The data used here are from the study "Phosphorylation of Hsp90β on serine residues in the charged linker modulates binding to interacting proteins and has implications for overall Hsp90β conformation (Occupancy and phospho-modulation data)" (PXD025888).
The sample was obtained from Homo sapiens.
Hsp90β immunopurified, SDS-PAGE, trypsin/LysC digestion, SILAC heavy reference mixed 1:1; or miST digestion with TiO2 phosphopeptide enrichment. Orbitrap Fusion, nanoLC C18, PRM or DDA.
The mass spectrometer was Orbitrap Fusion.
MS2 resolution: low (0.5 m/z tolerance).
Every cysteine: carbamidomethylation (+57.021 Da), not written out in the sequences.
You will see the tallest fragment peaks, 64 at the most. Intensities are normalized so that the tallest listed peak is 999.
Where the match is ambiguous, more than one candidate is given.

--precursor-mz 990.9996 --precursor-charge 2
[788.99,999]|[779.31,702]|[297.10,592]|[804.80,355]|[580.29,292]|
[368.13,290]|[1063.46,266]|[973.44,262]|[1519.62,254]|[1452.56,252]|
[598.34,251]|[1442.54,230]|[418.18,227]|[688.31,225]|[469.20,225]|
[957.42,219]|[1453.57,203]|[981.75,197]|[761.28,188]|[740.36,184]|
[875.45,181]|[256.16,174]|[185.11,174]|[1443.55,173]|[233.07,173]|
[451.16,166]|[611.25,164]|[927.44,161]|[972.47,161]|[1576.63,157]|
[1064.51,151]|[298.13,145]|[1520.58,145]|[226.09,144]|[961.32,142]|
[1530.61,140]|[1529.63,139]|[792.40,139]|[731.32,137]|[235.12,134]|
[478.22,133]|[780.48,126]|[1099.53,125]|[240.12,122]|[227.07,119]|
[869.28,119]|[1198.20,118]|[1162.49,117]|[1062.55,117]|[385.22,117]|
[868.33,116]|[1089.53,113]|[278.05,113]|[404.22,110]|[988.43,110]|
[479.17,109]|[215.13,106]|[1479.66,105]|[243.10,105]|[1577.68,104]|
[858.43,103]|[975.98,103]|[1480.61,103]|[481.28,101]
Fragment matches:
788.99 → y15 2+
1063.46 → y10
957.42 → b10-H2O
740.36 → y7
256.16 → y2
233.07 → a2
611.25 → y6
1576.63 → y15
1064.51 → y10 13C
869.28 → y8
1162.49 → y11
988.43 → y9-H2O
1479.66 → y14
243.10 → b2-H2O
1577.68 → y15 13C
1480.61 → y14 13C
Putative peptide: FIGSPPGYVGHEEGGQLTK(+8)
Estimated confidence: 99%
Mods: a heavy SILAC label on K19; Formula: C83[13C]6H133N21[15N]2O28; Calculated mass: 1979.9832 Da; Mass error: +0.7 ppm; Bond coverage: 8 of 18; Source protein: Mitochondrial disaggregase (CLPB, Q9H078); Location: 423-441